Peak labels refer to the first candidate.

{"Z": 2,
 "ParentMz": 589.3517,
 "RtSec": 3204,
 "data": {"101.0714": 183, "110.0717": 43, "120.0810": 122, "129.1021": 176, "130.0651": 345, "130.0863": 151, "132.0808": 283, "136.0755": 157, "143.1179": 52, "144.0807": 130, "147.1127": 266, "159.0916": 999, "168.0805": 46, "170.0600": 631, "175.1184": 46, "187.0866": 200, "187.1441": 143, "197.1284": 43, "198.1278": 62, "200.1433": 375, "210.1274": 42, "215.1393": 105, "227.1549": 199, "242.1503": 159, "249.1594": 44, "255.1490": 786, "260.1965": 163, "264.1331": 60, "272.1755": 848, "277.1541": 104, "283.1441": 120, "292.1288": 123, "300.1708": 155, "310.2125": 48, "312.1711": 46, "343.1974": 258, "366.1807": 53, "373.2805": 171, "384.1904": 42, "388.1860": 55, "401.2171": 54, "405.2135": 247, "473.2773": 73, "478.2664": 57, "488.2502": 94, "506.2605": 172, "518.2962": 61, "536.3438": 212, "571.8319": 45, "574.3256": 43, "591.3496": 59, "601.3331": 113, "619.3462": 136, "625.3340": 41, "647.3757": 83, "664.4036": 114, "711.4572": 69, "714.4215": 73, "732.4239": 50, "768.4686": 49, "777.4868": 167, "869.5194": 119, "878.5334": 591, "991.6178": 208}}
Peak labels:
- 101.0714: imm Q
- 129.1021: y1-H2O
- 130.0863: y1-NH3
- 136.0755: imm Y
- 147.1127: y1
- 159.0916: imm W
- 260.1965: y2
- 272.1755: a2
- 300.1708: b2
- 343.1974: internal-TLQ
- 373.2805: y3
- 401.2171: b3
- 405.2135: internal-LQY
- 506.2605: internal-TLQY
- 518.2962: internal-LQYL
- 536.3438: y4
- 625.3340: b5-NH3
- 647.3757: y5-NH3
- 664.4036: y5
- 777.4868: y6
- 878.5334: y7
- 991.6178: y8
Best candidate: WLTLQYLLK (prob. 99%)
Molecular formula: C59H92N12O13; Matched intensity: 50%; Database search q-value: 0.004; Protein match: Phosphatidylinositol 3-kinase regulatory subunit alpha (PIK3R1, P27986); Location: 237-245; Protein's organism: Homo sapiens; Specificity: one end was not made by the enzyme

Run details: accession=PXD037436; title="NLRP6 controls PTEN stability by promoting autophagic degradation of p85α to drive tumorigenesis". The sample comes from Homo sapiens. Protein cleavage by trypsin. The mass spectrometer used was Q Exactive, with HCD as the fragmentation method.